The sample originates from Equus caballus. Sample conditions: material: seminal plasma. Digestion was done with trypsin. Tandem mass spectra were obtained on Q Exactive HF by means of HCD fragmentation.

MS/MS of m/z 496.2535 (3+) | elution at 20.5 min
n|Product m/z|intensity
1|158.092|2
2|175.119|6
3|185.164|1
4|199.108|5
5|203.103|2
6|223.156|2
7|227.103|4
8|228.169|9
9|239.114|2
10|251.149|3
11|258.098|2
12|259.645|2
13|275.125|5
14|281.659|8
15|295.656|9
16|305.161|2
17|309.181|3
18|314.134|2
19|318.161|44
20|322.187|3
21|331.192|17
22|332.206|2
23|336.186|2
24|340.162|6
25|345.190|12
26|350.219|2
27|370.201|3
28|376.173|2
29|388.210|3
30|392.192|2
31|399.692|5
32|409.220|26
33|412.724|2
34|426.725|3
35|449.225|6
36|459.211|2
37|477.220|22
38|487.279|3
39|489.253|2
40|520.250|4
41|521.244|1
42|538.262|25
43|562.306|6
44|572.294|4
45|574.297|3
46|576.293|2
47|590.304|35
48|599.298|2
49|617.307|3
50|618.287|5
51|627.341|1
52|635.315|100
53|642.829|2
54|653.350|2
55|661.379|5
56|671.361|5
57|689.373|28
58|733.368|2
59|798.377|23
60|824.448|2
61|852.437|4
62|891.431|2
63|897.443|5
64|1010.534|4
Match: TTHHLVYPESFR (0.99)
Modified residues: none; Chemical formula: C68H99N19O19; Error: +1.5 ppm; Matched intensity: 88%; Cleavages seen: 10 of 11; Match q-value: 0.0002; Protein match: CMP-N-acetylneuraminate-beta-galactosamide-alpha-2,3-sialyltransferase 1 (ST3GAL1, F6Q8K7); Protein positions: 187-198; Taxon: Equus caballus; Measured neutral mass: 1485.739 Da; Stretches of unproven order: none
Peak identities: 158.092 is y(1)-NH3; 175.119 is y(1); 199.108 is int PE-CO; 203.103 is b(2); 223.156 is int HL-CO; 227.103 is int PE; 239.114 is b(4)^2+; 251.149 is int HL; 275.125 is int HH; 295.656 is b(5)^2+; 305.161 is y(2)-NH3; 314.134 is int PES; 318.161 is y(5)^2+; 322.187 is y(2); 336.186 is b(6)-H2O^2+; 340.162 is b(3); 345.190 is b(6)^2+; 350.219 is int HLV; 376.173 is int THH; 388.210 is int HHL; 392.192 is y(3)-NH3; 399.692 is y(6)^2+; 409.220 is y(3); 426.725 is b(7)^2+; 449.225 is y(7)^2+; 459.211 is b(4)-H2O; 477.220 is b(4); 487.279 is int HHLV; 489.253 is int THHL; 520.250 is y(4)-H2O; 538.262 is y(4); 562.306 is a(5); 572.294 is b(5)-H2O; 574.297 is y(9)^2+; 590.304 is b(5); 617.307 is y(5)-H2O; 618.287 is y(5)-NH3; 635.315 is y(5); 642.829 is y(10)^2+; 661.379 is a(6); 671.361 is b(6)-H2O; 689.373 is b(6); 798.377 is y(6); 852.437 is b(7); 897.443 is y(7); 1010.534 is y(8)